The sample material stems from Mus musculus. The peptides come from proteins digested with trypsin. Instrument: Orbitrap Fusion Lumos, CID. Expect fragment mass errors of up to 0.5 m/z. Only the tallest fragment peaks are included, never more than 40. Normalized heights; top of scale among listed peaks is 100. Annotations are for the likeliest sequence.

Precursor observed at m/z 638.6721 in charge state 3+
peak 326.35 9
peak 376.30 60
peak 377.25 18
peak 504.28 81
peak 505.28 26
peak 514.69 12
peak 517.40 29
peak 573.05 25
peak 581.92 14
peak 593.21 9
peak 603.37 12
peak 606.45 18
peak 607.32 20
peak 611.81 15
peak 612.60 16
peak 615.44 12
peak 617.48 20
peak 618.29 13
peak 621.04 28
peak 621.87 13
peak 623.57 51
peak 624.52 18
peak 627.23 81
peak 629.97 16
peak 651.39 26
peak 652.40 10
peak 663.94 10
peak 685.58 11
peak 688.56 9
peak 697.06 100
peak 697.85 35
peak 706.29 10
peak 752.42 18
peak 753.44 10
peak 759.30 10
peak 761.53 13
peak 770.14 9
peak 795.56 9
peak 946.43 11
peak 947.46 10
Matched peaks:
- y(1) +K(tmt), 376.30
- y(2) +Q, 504.28
- y(3) +F, 651.39
- y(3)(2+), 326.35
- y(4) +T, 752.42
- b(6), 946.43
- b(7)(2+) +S, 517.40
- b(8)(2+) +E, 581.92
- b(11)(2+) +TFQ, 770.14
- b(9)-18(2+), 623.57
- b(10)-18(2+), 697.06
- y(1) isotope, 377.25
- y(2) isotope, 505.28
- y(3) isotope, 652.40
- y(4) isotope, 753.44
Peptide matches:
1. (tmt)-LLTDC(cam)NSETFQK(tmt) | 0.99
Modified residues: a TMT 6/10/11-plex tag on the N-terminus, carbamidomethylation on C5 and a TMT 6/10/11-plex tag on K12
Chemical formula: C77[13C]8H138N18[15N]2O27S
Calculated mass: 1912.9970 Da
Bonds covered: 6 of 11
Protein: Vacuolar protein sorting-associated protein 53 homolog (Vps53, Q8CCB4)
Taxon: Mus musculus
Precursor neutral mass: 1912.994 Da
Stretches of unproven order: L1-N6